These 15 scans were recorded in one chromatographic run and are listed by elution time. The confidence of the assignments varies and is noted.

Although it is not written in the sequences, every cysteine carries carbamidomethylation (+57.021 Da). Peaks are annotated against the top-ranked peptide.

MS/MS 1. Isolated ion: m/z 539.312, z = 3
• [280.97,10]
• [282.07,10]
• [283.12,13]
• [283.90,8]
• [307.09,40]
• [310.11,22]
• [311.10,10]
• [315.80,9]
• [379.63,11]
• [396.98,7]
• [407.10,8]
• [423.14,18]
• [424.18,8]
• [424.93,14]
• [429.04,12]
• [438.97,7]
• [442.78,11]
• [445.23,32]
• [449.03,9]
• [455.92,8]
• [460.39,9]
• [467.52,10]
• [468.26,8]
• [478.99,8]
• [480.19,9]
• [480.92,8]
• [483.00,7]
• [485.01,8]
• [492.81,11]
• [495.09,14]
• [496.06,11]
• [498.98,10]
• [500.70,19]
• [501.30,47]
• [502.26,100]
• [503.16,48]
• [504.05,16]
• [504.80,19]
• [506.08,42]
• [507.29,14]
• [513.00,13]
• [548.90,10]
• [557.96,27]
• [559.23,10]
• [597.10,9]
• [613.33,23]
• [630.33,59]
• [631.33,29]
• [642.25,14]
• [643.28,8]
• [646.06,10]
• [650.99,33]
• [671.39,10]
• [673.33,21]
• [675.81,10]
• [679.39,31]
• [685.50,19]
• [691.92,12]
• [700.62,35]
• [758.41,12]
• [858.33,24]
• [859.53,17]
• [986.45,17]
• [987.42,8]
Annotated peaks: {"445.23": "y_4+", "502.26": "y_5+ +G", "630.33": "y_6+ +Q", "315.80": "y_6++", "758.41": "y_7+ +K", "379.63": "y_7++", "480.19": "y_9++ +SL", "650.99": "y_12++ +SRV", "700.62": "y_13++ +V", "501.30": "y_14+++ +T", "559.23": "b_5+", "858.33": "b_8+ +VSL", "986.45": "b_9+ +K", "557.96": "b_10++ +Q", "548.90": "b_10-H2O++", "631.33": "y_6+ 13C", "859.53": "b_8+ 13C", "987.42": "b_9+ 13C"}
Call: DTVSRVSLKQGAKAR (prob. 0.99)

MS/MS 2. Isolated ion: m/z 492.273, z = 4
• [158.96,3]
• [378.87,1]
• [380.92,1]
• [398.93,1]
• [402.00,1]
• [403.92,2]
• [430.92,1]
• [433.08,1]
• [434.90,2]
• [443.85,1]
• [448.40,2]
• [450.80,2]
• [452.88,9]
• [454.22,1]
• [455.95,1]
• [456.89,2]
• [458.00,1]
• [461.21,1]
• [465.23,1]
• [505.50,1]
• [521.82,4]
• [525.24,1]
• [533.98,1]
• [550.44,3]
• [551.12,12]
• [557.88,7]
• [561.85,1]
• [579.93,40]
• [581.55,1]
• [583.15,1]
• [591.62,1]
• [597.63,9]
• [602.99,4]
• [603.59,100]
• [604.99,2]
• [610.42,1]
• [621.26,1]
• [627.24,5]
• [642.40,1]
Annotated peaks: {"521.82": "y_15+++", "551.12": "y_16+++ +S", "579.93": "y_17+++ +S", "603.59": "y_18+++ +A", "627.24": "y_19+++ +A", "158.96": "b_2+ +SA", "597.63": "y_18-H2O+++ or y_18-NH3+++"}
Call: SAASSARGQAIKNAKAAARH (prob. 0.90)

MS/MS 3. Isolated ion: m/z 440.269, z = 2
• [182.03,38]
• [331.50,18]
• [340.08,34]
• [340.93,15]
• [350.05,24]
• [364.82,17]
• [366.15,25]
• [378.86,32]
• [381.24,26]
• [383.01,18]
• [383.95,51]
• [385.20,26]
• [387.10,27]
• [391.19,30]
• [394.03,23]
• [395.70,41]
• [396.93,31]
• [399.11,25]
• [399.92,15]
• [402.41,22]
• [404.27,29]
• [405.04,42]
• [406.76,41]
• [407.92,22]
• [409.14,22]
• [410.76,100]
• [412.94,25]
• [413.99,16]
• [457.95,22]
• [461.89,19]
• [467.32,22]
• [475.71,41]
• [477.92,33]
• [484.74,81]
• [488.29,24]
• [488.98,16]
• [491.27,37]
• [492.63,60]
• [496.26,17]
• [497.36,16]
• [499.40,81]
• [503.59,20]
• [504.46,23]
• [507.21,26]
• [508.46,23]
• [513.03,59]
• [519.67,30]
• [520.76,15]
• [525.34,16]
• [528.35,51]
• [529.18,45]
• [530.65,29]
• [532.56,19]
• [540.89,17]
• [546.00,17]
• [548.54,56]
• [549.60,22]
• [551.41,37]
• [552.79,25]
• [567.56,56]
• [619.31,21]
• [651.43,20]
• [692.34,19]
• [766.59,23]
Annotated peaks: {"182.03": "y_1+ +Y", "381.24": "y_3+ +KA", "551.41": "y_5+ +GL", "766.59": "y_7+ +SK", "383.95": "y_7++", "499.40": "b_5+"}
Call: ISKGLKAY (prob. 0.75)

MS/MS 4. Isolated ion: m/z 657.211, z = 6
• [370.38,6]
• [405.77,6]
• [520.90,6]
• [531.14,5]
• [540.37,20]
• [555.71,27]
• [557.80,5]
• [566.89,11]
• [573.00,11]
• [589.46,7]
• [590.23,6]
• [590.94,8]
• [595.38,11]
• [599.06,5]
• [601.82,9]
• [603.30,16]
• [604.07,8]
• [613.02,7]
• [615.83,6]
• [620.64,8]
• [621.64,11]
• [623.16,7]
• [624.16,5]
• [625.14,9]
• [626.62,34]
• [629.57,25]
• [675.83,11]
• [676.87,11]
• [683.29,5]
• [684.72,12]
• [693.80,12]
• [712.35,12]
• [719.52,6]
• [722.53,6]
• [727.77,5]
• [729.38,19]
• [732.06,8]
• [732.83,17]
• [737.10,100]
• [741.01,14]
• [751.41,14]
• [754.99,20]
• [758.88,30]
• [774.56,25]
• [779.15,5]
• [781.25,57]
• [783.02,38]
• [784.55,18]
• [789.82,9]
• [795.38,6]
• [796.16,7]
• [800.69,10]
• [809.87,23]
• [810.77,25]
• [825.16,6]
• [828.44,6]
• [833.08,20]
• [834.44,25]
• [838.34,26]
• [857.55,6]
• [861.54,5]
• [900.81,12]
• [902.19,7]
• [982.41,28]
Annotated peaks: {"861.54": "y_8+", "781.25": "y_14++", "902.19": "y_16++ +KN", "834.44": "y_23+++", "900.81": "y_25+++ +AQ", "370.38": "b_7++", "405.77": "b_8++ +A", "719.52": "b_14++", "722.53": "b_7-NH3+"}
Call: APKSKKVAPSPFAQPKAAKTTKNPLFVSRPRSFGIGQ as its M+1 isotope (prob. 0.85)

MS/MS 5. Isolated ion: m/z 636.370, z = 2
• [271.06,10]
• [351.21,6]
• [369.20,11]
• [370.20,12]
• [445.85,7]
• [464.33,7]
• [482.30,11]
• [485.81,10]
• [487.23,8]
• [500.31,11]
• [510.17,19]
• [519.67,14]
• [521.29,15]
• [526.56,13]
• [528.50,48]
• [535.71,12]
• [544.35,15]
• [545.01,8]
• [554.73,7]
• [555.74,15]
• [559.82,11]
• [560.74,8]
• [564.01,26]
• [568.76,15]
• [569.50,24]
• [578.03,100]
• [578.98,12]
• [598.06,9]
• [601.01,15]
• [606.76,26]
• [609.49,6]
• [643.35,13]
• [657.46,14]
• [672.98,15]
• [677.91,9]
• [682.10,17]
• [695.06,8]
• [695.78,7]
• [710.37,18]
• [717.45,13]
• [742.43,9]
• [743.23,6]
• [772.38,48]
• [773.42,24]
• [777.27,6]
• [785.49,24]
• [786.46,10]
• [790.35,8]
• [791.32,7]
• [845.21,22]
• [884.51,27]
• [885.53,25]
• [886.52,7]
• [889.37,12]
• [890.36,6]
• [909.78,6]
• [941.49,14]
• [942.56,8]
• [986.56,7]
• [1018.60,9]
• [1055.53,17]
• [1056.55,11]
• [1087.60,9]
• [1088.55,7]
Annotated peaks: {"487.23": "y_5+", "643.35": "y_6+ +R", "772.38": "y_7+ +E", "986.56": "y_9+ +TL", "1087.60": "y_10+ +T", "544.35": "y_10++", "601.01": "y_11++ +I", "500.31": "b_5+", "785.49": "b_7+ +ER", "884.51": "b_8+ +V", "941.49": "b_9+ +G", "1055.53": "b_10+ +N", "528.50": "b_10++", "578.03": "b_11++ +V", "370.20": "y_4-H2O+", "369.20": "b_4-H2O+", "482.30": "b_5-H2O+", "773.42": "y_7+ 13C", "786.46": "b_7+ 13C", "942.56": "b_9+ 13C", "1056.55": "b_10+ 13C", "1088.55": "y_10+ 13C"}
Call: AITTLERVGNVV (prob. 0.99)

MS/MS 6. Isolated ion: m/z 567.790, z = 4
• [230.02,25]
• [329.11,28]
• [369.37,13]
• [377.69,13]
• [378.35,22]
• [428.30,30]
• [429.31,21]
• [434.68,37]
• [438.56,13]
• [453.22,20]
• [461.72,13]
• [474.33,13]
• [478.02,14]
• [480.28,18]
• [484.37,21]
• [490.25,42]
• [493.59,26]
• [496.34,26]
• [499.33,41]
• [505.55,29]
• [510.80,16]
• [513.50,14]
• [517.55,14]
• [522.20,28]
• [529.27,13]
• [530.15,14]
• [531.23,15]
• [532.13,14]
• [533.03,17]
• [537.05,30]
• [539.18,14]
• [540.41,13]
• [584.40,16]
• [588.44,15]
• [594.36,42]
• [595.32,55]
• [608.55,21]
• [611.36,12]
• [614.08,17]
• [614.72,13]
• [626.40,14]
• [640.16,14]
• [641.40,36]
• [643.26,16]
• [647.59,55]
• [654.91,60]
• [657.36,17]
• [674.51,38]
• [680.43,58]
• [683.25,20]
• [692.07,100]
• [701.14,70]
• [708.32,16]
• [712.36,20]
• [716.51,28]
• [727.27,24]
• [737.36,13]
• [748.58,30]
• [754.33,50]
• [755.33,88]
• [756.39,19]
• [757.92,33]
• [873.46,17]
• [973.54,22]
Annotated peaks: {"480.28": "y_4+", "595.32": "y_5+ +N[Deamidated]", "755.33": "y_6+ +C", "434.68": "y_7++ +L", "647.59": "y_17+++", "680.43": "y_18+++ +V", "230.02": "b_2+ +DN", "329.11": "b_3+ +V", "428.30": "b_4+ +V", "754.33": "b_7+ +PKT", "377.69": "b_7++", "657.36": "b_12++", "701.14": "b_13++ +S", "692.07": "b_13-H2O++", "748.58": "b_14-H2O++", "708.32": "y_12++ or b_19+++", "737.36": "b_7-NH3+ or y_6-H2O+", "757.92": "y_13++ or b_14++", "756.39": "y_6+ 13C"}
Call: DNVVPKTVKNFASLCN[Deamidated]GFEK (prob. 0.95)

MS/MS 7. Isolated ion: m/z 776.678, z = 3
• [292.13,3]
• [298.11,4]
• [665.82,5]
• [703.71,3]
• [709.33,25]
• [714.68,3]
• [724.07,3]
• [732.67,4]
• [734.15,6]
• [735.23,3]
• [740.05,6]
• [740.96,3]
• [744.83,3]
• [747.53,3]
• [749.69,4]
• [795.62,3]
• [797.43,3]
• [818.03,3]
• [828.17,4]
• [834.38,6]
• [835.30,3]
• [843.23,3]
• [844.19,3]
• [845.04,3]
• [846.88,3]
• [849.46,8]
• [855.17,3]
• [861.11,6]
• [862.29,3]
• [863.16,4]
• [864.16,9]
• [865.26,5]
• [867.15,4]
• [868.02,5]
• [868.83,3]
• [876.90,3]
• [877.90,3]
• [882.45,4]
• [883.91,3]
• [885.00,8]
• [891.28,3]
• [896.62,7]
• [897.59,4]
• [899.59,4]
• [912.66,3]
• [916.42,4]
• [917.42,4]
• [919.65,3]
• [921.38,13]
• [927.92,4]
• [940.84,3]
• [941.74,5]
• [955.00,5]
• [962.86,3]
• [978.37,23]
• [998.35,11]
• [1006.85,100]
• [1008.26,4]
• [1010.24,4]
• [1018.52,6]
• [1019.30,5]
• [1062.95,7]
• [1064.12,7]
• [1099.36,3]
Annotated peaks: {"292.13": "y_2+ +CL", "921.38": "y_15++", "978.37": "y_16++ +N", "1006.85": "y_17++ +G", "709.33": "y_18+++ +L", "998.35": "b_9+"}
Call: DSLGNDCVHVCTKYGSLECL as its M+1 isotope (prob. 0.90)

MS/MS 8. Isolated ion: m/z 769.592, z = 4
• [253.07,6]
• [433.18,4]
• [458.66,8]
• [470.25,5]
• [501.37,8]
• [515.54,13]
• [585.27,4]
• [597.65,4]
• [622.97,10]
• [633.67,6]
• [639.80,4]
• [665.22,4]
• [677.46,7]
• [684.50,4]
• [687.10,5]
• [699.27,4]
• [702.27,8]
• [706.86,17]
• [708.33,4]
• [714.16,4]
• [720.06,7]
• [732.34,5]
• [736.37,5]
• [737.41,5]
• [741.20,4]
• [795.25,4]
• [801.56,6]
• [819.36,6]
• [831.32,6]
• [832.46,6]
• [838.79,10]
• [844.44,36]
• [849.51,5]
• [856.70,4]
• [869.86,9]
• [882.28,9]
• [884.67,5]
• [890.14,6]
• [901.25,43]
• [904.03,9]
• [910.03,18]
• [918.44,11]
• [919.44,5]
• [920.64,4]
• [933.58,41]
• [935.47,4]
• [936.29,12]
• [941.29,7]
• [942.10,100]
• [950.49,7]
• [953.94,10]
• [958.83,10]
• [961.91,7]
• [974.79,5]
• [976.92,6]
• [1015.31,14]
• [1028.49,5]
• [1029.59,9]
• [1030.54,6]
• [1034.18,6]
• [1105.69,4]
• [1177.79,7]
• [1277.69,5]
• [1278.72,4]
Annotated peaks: {"470.25": "y_4+", "585.27": "y_5+ +D", "918.44": "y_8+ +SFV", "819.36": "y_14++", "933.58": "y_16++ +PM", "622.97": "y_16+++", "976.92": "y_17++ +S", "1034.18": "y_18++ +N", "942.10": "y_24+++", "253.07": "b_2+ +DH", "736.37": "b_6+", "849.51": "b_7+ +I", "869.86": "b_22+++", "901.25": "y_8-NH3+", "919.44": "y_8+ 13C"}
Call: DHPPCEICNSPMN[Deamidated]LVRHVSFVDCPGH (prob. 0.70); DHPPCEICNSPMNLVR[Deamidated]HVSFVDCPGH (prob. 0.10)
The fragments leave the site open.

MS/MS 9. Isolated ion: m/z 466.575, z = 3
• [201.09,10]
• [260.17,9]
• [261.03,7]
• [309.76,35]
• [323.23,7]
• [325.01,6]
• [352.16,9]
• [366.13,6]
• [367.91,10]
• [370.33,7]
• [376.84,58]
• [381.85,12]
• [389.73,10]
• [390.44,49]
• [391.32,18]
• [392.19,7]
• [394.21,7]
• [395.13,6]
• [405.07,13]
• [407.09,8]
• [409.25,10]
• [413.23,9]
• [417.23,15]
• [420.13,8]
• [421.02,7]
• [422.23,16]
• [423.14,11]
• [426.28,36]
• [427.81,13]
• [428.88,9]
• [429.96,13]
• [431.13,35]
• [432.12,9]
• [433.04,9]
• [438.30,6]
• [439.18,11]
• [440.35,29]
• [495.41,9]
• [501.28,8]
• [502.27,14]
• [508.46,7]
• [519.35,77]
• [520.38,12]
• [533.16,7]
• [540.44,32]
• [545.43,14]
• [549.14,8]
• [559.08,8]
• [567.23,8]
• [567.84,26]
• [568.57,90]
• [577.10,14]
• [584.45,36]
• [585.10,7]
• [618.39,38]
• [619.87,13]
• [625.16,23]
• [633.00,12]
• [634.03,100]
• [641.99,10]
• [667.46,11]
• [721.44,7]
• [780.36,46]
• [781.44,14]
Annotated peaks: {"519.35": "y_4+", "618.39": "y_5+ +V", "309.76": "y_5++", "366.13": "y_6++ +L", "641.99": "y_11++", "667.46": "b_6+", "780.36": "b_7+ +L", "440.35": "b_8++ +V", "568.57": "b_10++ +QK", "634.03": "b_11++ +M", "501.28": "y_4-H2O+", "502.27": "y_4-NH3+", "495.41": "b_4+ or b_9-H2O++", "520.38": "y_4+ 13C", "781.44": "b_7+ 13C"}
Call: DEHIN[Deamidated]GLVQKML (prob. 0.95)

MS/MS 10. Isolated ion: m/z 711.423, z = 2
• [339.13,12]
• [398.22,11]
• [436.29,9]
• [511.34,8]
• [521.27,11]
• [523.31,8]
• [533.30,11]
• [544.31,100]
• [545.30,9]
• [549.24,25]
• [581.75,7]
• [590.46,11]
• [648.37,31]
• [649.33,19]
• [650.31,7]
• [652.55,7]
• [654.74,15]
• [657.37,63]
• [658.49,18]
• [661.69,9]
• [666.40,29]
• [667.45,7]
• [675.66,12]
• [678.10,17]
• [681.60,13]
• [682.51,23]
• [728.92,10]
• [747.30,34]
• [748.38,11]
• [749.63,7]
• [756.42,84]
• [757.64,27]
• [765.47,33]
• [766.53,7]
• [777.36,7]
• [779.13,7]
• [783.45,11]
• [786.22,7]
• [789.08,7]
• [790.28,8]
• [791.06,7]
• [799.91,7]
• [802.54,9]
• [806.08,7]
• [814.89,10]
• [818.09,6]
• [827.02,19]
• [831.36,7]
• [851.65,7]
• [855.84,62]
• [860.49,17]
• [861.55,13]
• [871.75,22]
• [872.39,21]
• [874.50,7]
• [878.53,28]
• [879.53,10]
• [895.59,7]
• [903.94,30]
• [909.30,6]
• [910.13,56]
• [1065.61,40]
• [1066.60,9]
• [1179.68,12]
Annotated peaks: {"544.31": "y_6+", "657.37": "y_7+ +I", "756.42": "y_8+ +V", "1065.61": "y_11+ +PLV", "533.30": "y_11++", "1179.68": "y_12+ +N", "590.46": "y_12++", "666.40": "b_6+", "765.47": "b_7+ +V", "878.53": "b_8+ +I", "339.13": "b_3-H2O+", "436.29": "b_4-H2O+", "549.24": "b_5-H2O+", "648.37": "b_6-H2O+", "860.49": "b_8-H2O+", "545.30": "y_6+ 13C", "658.49": "y_7+ 13C", "667.45": "b_6+ 13C", "766.53": "b_7+ 13C", "879.53": "b_8+ 13C", "1066.60": "y_11+ 13C"}
Call: EINPLVVIPTAKGA (prob. 0.90)

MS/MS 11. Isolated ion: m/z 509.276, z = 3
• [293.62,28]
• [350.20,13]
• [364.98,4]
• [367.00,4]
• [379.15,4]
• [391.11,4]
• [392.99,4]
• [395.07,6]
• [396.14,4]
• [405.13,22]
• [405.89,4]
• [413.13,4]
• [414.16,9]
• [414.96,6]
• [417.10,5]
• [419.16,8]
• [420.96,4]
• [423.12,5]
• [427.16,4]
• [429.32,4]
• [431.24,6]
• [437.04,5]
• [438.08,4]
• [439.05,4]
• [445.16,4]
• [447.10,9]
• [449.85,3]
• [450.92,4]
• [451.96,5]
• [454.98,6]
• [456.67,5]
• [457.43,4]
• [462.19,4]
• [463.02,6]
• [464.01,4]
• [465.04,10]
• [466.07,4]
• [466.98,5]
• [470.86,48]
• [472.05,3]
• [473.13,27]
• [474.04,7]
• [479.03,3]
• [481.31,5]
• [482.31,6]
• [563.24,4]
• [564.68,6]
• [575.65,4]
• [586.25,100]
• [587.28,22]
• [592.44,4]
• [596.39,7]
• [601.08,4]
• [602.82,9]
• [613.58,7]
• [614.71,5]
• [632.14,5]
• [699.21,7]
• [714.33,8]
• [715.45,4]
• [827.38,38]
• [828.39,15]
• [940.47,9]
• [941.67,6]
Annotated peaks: {"586.25": "y_5+", "293.62": "y_5++", "350.20": "y_6++ +L", "427.16": "b_3+ +[Acetyl]-DRL", "714.33": "b_5+ +WT", "827.38": "b_6+ +L", "414.16": "b_6++", "940.47": "b_7+ +L", "470.86": "b_7++", "405.13": "b_6-H2O++", "587.28": "y_5+ 13C", "715.45": "b_5+ 13C", "828.39": "b_6+ 13C"}
Call: [Acetyl]-DRLWTLLPNEAR (prob. 0.30)

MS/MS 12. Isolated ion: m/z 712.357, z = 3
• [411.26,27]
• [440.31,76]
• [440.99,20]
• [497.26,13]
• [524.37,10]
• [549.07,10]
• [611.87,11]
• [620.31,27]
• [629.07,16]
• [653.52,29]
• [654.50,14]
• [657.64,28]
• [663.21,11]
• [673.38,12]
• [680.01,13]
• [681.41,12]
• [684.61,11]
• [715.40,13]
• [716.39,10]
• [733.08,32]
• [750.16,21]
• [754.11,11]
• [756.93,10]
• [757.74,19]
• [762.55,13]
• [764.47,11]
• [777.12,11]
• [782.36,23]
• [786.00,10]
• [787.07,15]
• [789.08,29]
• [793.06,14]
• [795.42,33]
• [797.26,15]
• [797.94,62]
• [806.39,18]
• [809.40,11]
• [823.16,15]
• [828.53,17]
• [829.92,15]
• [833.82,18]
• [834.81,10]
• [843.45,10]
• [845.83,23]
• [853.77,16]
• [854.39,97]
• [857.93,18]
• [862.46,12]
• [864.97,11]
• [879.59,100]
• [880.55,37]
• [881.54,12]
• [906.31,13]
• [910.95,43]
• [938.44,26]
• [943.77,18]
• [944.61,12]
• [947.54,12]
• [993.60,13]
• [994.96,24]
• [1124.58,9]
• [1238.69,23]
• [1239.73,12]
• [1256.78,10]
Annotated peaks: {"653.52": "y_5+", "782.36": "y_6+ +E", "879.59": "y_7+ +P", "440.31": "y_7++", "993.60": "y_8+ +N", "497.26": "y_8++", "733.08": "y_11++ +REW", "854.39": "y_13++ +IE", "910.95": "y_14++ +I", "1256.78": "b_9+", "629.07": "b_9++", "764.47": "y_6-H2O+", "411.26": "b_3-H2O+", "524.37": "b_4-H2O+", "654.50": "y_5+ 13C", "880.55": "y_7+ 13C"}
Call: EWIIEREWNPEYKPFV (prob. 0.99)

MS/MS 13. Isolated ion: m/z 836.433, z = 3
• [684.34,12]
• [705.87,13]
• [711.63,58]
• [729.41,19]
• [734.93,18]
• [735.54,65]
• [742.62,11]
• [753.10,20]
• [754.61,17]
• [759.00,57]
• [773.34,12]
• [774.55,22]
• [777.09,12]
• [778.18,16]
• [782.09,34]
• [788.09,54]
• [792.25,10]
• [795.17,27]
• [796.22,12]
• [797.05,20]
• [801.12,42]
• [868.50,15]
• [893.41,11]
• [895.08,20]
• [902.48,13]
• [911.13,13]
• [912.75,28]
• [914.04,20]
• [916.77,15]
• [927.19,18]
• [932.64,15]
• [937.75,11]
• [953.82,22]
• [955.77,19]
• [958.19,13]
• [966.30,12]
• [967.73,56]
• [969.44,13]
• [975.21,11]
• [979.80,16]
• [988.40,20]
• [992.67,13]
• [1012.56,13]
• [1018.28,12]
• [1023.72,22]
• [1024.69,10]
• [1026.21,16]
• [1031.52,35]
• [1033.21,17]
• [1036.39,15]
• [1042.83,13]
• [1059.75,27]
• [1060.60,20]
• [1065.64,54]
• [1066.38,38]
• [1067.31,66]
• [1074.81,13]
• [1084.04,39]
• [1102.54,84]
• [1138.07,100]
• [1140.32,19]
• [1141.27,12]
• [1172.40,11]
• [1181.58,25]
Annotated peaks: {"742.62": "y_15++", "778.18": "y_16++ +A", "912.75": "y_19++ +GVI", "1026.21": "y_21++ +NL", "1084.04": "y_22++ +N[Deamidated]", "1140.32": "y_23++ +I", "684.34": "b_6+", "1031.52": "b_19++", "1066.38": "b_20++ +A", "711.63": "b_20+++", "1102.54": "b_21++ +A", "1138.07": "b_22++ +A", "759.00": "b_22+++", "788.09": "b_23+++ +S"}
Call: DLIN[Deamidated]NLGVIAKSGTKQFMEAAASGA (prob. 0.40); DLINNLGVIAKSGTKQ[Deamidated]FMEAAASGA (prob. 0.25); DLINN[Deamidated]LGVIAKSGTKQFMEAAASGA (prob. 0.25)
The fragments leave the site open.

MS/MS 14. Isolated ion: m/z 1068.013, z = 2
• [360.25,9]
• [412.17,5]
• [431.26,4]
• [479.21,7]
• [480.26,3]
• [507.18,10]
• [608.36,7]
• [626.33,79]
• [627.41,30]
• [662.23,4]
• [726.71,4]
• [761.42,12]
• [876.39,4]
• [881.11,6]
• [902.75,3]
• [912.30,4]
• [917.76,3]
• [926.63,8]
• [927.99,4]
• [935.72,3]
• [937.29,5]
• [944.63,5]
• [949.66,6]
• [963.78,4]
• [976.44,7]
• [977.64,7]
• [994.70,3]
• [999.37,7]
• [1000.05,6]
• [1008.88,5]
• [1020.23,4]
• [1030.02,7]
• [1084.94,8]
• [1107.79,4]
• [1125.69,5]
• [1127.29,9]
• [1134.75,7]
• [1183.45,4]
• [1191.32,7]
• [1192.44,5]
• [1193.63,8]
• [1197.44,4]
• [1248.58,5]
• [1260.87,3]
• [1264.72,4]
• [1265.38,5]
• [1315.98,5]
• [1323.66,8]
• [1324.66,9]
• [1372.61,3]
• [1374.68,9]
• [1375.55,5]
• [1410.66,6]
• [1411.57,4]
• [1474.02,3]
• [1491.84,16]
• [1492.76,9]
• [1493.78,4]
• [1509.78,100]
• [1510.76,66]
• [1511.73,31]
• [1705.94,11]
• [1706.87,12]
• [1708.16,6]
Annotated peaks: {"626.33": "y_5+", "1374.68": "y_12+", "761.42": "b_7+", "876.39": "b_8+ +N[Deamidated]", "1323.66": "b_12+", "1410.66": "b_13+ +S", "1509.78": "b_14+ +V", "1705.94": "b_16+ +PV", "412.17": "y_3-H2O+", "608.36": "y_5-H2O+", "1491.84": "b_14-H2O+", "627.41": "y_5+ 13C", "1375.55": "y_12+ 13C", "1411.57": "b_13+ 13C", "1510.76": "b_14+ 13C", "1706.87": "b_16+ 13C"}
Call: DFLGTKVN[Deamidated]GCVMSVPVYFT (prob. 0.95)

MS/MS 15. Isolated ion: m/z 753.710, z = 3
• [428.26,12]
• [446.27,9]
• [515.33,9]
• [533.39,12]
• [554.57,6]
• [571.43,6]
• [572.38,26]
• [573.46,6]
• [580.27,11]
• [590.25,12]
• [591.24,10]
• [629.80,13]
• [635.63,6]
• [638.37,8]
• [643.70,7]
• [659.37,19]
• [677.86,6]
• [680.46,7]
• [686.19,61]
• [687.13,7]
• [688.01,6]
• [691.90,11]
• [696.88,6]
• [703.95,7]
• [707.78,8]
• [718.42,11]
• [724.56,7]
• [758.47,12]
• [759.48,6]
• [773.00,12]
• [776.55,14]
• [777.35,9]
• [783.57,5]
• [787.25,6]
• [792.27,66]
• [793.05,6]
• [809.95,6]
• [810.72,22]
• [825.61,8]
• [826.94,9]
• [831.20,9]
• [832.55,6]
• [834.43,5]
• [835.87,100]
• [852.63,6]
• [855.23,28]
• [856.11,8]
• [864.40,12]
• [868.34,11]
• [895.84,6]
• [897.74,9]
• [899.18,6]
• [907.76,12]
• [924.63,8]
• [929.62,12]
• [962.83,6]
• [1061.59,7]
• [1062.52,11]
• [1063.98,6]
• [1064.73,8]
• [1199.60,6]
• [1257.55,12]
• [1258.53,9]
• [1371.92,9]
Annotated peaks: {"446.27": "y_4+", "533.39": "y_5+ +S", "590.25": "y_6+ +G", "776.55": "y_8+ +VS", "834.43": "b_9+", "1061.59": "b_11+ +NL", "580.27": "b_12++ +P", "1257.55": "b_13+ +V", "629.80": "b_13++", "686.19": "b_14++ +I", "792.27": "b_16++ +LV", "835.87": "b_17++ +S", "864.40": "b_18++ +G", "907.76": "b_19++ +S", "428.26": "y_4-H2O+", "515.33": "y_5-H2O+", "572.38": "y_6-H2O+", "659.37": "y_7-H2O+", "758.47": "y_8-H2O+", "855.23": "b_18-H2O++", "573.46": "y_6-H2O+ 13C", "1258.53": "b_13+ 13C"}
Call: DGIGGAYAENLPVILVSGSPN[Deamidated]TN (prob. 0.50); DGIGGAYAEN[Deamidated]LPVILVSGSPNTN (prob. 0.25); DGIGGAYAENLPVILVSGSPNTN[Deamidated] (prob. 0.10)
The fragments leave the site open.

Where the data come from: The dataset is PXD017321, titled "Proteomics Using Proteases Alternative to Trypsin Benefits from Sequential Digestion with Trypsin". The biological material was derived from Schizosaccharomyces pombe OY26. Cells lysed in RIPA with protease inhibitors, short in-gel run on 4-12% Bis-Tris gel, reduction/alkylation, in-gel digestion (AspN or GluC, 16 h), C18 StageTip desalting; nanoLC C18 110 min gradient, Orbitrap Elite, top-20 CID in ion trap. For digestion, Asp-N was used. Acquisition details: instrument LTQ Orbitrap Elite, fragmentation CID. Fragment masses are of low resolution, good to about 0.5 m/z.